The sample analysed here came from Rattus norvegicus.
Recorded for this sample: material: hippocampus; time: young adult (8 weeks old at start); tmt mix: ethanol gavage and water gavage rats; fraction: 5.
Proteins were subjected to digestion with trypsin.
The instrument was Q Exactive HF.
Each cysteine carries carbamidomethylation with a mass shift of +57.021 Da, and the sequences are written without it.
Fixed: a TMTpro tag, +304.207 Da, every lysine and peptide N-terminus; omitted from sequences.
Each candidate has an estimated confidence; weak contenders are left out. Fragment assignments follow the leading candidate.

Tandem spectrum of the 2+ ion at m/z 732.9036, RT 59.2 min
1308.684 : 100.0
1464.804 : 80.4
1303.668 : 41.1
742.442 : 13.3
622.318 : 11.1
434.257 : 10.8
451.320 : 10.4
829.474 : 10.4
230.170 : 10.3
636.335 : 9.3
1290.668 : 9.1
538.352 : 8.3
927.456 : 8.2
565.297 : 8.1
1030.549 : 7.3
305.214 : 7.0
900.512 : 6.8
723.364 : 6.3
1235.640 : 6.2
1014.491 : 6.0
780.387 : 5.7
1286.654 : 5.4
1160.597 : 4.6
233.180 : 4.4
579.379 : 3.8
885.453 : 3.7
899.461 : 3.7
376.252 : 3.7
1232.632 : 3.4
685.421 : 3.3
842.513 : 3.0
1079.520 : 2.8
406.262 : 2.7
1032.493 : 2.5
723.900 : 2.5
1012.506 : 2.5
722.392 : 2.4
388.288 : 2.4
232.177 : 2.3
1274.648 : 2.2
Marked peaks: 305.214 is tag ion, 406.262 is a1, 434.257 is b1, 451.320 is y1, 538.352 is y2, 565.297 is b2, 636.335 is b3, 685.421 is y3, 723.364 is b4, 723.900 is precursor-H2O++, 742.442 is y4, 780.387 is b5, 829.474 is y5, 899.461 is a6, 900.512 is y6, 927.456 is b6, 1014.491 is b7, 1464.804 is precursor
Top candidate: EMASGFSK (high)
Modifications: only the fixed ones; Chemical formula: C52[13C]14H107N11[15N]4O19S; Measured neutral mass: 1463.793 Da; Order not shown by the fragments: none